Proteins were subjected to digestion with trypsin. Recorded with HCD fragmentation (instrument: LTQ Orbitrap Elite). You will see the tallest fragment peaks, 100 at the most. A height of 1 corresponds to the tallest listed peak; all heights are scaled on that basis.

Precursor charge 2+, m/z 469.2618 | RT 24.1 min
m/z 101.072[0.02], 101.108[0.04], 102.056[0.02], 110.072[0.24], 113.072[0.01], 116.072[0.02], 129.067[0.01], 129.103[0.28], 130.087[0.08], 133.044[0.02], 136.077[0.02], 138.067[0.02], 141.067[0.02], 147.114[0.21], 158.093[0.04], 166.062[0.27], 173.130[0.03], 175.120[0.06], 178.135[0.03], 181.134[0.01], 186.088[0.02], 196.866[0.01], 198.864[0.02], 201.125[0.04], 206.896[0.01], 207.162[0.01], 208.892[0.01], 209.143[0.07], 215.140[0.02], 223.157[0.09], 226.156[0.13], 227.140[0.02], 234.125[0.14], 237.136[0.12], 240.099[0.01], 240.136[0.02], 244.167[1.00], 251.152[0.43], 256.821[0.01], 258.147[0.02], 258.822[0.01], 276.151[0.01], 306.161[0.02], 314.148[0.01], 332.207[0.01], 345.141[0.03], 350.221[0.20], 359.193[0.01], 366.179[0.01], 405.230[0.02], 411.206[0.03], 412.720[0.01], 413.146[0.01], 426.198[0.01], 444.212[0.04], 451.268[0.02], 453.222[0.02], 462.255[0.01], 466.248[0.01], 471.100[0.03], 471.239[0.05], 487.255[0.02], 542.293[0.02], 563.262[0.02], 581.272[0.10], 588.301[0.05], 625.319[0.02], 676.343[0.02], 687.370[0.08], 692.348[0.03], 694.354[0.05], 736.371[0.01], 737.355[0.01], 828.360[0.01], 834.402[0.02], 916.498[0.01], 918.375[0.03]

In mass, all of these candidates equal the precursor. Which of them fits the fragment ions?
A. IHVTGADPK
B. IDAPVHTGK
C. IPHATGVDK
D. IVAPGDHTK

A fits best. How many b and y ions match? 11 for A, 2 for B, 2 for C and 2 for D.

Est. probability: 99%
Ions assigned: 147.11 is y1 | 244.17 is y2 | 359.19 is y3 | 487.26 is y5 | 588.30 is y6 | 687.37 is y7 | 412.72 is y8^2+ | 251.15 is b2 | 350.22 is b3 | 451.27 is b4 | 694.35 is b7 | 129.10 is y1-H2O | 130.09 is y1-NH3 | 226.16 is y2-H2O | 227.14 is y2-NH3 | 332.21 is b3-H2O | 676.34 is b7-H2O | 223.16 is a2 | 101.07 is internal-GA-CO | 129.07 is internal-GA | 173.13 is internal-VT-CO | 201.13 is internal-VT | 209.14 is internal-HV-CO | 237.14 is internal-HV | 240.14 is internal-VTG-H2O | 258.15 is internal-VTG | 345.14 is internal-TGAD | 101.11 is imm K | 110.07 is imm H